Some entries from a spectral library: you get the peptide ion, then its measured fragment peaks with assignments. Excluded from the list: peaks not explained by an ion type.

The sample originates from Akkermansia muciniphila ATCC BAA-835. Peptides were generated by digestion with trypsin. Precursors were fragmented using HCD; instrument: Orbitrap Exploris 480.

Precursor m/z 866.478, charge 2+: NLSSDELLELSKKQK
129.102 (23) "y_1-H2O"
147.113 (9) "y_1"
200.139 (100) "a_2"
228.134 (72) "b_2"
257.161 (11) "y_2-H2O"
258.145 (10) "y_2-NH3"
275.171 (17) "y_2"
297.156 (10) "b_3-H2O"
315.166 (17) "b_3"
403.265 (27) "y_3"
419.141 (9) "internal-SSDE"
443.250 (9) "internal-LELS"
487.297 (20) "y_8^2"
517.226 (10) "b_5"
531.361 (13) "y_4"
608.366 (8) "y_10^2"
618.393 (40) "y_5"
646.265 (15) "b_6"
709.393 (22) "y_12^2"
731.480 (33) "y_6"
742.333 (10) "b_7-NH3"
743.912 (14) "y_13-H2O^2"
744.400 (9) "y_13-NH3^2"
752.914 (86) "y_13^2"
759.354 (21) "b_7"
793.419 (20) "b_14^2"
809.456 (27) "y_14^2"
842.502 (9) "y_7-H2O"
857.470 (59) "p-H2O^2"
857.966 (89) "p-NH3^2"
860.524 (48) "y_7"
973.600 (51) "y_8"
1001.482 (12) "b_9"
1086.693 (32) "y_9"
1215.722 (24) "y_10"
1330.758 (22) "y_11"
1417.788 (40) "y_12"
1457.799 (10) "b_13"
1504.822 (68) "y_13"
Match confidence: firm

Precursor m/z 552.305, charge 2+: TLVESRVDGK
102.055 (12) "immonium E"
129.102 (27) "y_1-H2O"
130.086 (15) "y_1-NH3"
147.113 (19) "y_1"
187.144 (89) "a_2"
204.134 (26) "y_2"
215.139 (46) "b_2"
314.205 (4) "b_3"
445.241 (25) "y_8^2"
501.783 (14) "y_9^2"
661.369 (19) "y_6"
772.397 (10) "y_7-H2O"
790.405 (56) "y_7"
889.474 (100) "y_8"
900.475 (28) "b_8"
Match confidence: firm